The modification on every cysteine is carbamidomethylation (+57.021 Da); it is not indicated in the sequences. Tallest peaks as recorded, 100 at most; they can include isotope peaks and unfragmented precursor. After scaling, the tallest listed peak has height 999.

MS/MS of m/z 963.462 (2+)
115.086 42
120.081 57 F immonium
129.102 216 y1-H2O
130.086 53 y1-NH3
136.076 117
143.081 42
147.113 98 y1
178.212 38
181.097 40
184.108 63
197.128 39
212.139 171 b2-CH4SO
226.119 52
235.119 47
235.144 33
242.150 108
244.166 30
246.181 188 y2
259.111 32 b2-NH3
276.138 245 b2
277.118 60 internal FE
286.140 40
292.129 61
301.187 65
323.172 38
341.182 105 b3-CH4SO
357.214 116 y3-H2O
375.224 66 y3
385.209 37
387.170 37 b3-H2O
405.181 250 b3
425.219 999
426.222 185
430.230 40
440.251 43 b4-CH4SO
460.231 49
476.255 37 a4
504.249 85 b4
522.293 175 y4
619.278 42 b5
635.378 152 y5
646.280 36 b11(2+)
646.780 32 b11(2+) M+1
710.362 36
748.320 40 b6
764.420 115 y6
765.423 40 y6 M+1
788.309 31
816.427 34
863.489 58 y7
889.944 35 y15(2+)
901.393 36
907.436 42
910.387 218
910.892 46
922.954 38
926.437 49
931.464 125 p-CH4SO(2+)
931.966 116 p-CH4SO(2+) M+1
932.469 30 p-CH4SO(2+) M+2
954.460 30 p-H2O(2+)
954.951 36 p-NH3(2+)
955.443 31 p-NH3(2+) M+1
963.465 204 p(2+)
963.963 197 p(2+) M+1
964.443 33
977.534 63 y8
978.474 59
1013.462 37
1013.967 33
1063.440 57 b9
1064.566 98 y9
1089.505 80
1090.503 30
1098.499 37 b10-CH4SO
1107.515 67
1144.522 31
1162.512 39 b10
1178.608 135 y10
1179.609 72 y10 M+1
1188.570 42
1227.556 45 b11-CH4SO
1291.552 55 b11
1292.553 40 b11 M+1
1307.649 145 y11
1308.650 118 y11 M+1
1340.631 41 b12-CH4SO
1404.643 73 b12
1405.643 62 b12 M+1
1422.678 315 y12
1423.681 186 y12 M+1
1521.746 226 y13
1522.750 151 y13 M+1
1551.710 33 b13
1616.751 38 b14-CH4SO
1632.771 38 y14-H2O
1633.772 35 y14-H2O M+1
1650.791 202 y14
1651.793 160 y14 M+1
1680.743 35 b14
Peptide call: M[+15.9949]KEVDENSNVELFEVK (0.99)
Calculated monoisotopic mass: 1924.9088 Da | Matched intensity: 65% | Measured neutral mass: 1924.909 Da | Residues whose order the peaks leave open: none

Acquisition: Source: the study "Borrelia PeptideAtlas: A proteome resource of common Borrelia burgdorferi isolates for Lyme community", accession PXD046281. Sample organism: Borreliella burgdorferi. Experimental condition: run type: fraction series; strain: B31-5A4; extract: total proteome, high pH reversed-phase fractionation; fraction: fraction 9.